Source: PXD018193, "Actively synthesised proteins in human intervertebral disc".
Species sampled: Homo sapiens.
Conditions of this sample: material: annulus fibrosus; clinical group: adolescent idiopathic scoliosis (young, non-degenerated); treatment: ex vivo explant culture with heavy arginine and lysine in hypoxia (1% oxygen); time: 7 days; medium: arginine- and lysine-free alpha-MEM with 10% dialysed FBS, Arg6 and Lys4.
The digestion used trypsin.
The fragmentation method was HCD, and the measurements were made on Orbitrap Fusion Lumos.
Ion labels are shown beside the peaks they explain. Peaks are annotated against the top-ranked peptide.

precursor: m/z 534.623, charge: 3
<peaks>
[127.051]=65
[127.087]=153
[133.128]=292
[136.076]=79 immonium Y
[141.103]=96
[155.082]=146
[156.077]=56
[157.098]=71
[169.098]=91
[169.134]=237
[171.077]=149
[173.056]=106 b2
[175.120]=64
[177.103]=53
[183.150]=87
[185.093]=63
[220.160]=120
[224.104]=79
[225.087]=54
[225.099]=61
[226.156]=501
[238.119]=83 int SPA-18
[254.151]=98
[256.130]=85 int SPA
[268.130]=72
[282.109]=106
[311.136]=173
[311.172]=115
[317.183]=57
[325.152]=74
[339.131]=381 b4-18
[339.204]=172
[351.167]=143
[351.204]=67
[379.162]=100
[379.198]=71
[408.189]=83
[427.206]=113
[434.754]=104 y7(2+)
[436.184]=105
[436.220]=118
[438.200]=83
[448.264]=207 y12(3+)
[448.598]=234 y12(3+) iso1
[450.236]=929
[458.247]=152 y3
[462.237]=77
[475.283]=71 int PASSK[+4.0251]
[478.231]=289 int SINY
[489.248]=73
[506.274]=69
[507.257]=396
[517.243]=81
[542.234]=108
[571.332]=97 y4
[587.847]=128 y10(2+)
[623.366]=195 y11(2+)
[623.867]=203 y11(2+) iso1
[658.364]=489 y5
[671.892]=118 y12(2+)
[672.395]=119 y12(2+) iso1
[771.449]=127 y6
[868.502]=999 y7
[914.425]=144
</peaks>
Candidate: GDSPASSK[+4.0251]PISINYR[+6.0201]
How sure: firm, 99%
Lower-ranked matches: none close
Elemental formula: C62[13C]6H106[2H]4N20O24 | Matched intensity: 41% | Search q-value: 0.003 | From protein: Fibronectin (FN1, P02751) | Species: Homo sapiens | Measured neutral mass: 1600.847 Da | Order not fixed by the main ion series: G1-D2, S6-K8, N13-R15